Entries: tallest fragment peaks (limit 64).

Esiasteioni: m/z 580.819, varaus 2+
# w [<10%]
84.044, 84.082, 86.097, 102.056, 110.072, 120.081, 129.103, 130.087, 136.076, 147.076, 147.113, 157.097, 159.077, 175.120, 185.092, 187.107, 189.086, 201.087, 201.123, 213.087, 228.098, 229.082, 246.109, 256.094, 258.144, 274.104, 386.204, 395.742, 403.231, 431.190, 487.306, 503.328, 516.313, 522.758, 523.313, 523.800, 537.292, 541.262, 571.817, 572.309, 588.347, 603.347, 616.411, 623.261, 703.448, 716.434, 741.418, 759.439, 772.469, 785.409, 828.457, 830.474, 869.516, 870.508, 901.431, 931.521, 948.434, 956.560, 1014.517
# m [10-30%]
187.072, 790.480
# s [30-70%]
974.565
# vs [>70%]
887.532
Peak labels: y(8) at 887.532 | y(9) at 974.565 | b(2) at 187.072 | y(7) at 790.480 | a(2) at 159.077 | y(8)-H2O at 869.516 | y(9)-H2O at 956.560 | y(6) at 703.448 | b(3) at 274.104 | int. SP at 185.092 | y(1)-H2O at 129.103 | y(1) at 147.113 | immonium L/I at 86.097 | int. SI at 201.123 | p-H2O^2 at 571.817 | immonium K-NH3 at 84.082 | int. SP-CO at 157.097 | y(1)-NH3 at 130.087 | a(3) at 246.109 | p-NH3^2 at 572.309 | y(5) at 616.411 | b(3)-H2O at 256.094 | y(4) at 503.328 | y(7)-H2O at 772.469 | b(10) at 1014.517 | b(9) at 901.431 | y(8)-NH3 at 870.508 | y(7)^2 at 395.742
Peptide: DASPSSIRSLK
Match confidence: 0.99
Calculated mass: 1159.6197 Da
Backbone bonds with an ion: 8 of 10
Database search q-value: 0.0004
Protein: DNA replication licensing factor MCM5 (MCM5, P33992)
Protein positions: 131-141
Taxon: Homo sapiens
Neutral mass: 1159.623 Da
Probable second peptide in the scan: ETTNLSIQQK/2 at m/z 581.31, with y(3) at 403.231 | y(4) at 516.313 | y(5) at 603.347 | y(6) at 716.434 | y(7) at 830.474 | y(8) at 931.521

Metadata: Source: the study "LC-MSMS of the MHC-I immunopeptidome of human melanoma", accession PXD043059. Derived from Homo sapiens. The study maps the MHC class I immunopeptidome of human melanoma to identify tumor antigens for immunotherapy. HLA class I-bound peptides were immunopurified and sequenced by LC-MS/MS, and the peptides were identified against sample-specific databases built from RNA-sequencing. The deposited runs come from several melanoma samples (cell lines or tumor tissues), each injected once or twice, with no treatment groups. Sample conditions: extract: MHC class I immunoprecipitated peptides. The peptides under study were measured in the absence of a protease digestion step. The measurements were made on orbitrap.